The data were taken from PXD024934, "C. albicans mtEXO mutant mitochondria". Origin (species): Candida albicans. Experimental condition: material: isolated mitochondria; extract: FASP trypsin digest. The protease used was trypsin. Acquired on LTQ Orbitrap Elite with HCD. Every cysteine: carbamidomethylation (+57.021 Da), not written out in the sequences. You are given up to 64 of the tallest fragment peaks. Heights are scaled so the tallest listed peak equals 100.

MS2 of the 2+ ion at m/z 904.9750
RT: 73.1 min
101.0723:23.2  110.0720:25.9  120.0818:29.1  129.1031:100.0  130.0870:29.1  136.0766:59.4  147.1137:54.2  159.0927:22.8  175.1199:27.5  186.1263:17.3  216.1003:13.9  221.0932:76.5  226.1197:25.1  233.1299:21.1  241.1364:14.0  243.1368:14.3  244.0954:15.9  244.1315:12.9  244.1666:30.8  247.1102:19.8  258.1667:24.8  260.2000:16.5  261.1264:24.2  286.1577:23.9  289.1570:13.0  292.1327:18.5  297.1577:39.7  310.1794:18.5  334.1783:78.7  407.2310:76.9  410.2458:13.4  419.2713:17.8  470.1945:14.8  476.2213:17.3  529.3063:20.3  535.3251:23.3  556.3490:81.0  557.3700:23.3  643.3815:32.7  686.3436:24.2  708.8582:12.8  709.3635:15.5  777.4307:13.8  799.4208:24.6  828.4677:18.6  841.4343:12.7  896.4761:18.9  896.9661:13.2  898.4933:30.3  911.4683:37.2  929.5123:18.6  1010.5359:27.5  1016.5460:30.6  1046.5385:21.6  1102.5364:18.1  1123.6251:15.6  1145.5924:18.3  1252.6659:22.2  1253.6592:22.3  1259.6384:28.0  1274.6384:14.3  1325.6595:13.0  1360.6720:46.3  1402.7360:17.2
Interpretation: KGEEIEIVGGFDKPYK
Probability correct: 90%
Close rivals: nothing close
Modifications: none
Chemical formula: C83H129N19O26
Theoretical neutral mass: 1807.9356 Da
Cleavages seen: 9 of 15
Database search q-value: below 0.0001
Taxon: Candida albicans
Neutral mass: 1807.935 Da
Annotation: F immonium (120.0818), y1-H2O (129.1031), y1-NH3 (130.0870), Y immonium (136.0766), y1 (147.1137), b2 (186.1263), b3-H2O (297.1577), y2 (310.1794), y3 (407.2310), y4 (535.3251), b6 (686.3436), b7 (799.4208), precursor-NH3²⁺ (896.4761), b8 (898.4933), y8 (911.4683), y9 (1010.5359), y10 (1123.6251), y11 (1252.6659), y11 iso1 (1253.6592), b12 (1274.6384), b13 (1402.7360)
Another precursor seems to contribute: YGLITNESTNASPAQLK, charge 2, m/z 903.97; its peaks: b2 (221.0932), y2 (260.2000), b3 (334.1783), y5 (556.3490), y6 (643.3815), y8 (828.4677), y9 (929.5123), y10 (1016.5460), y11 (1145.5924), y12 (1259.6384), y13 (1360.6720)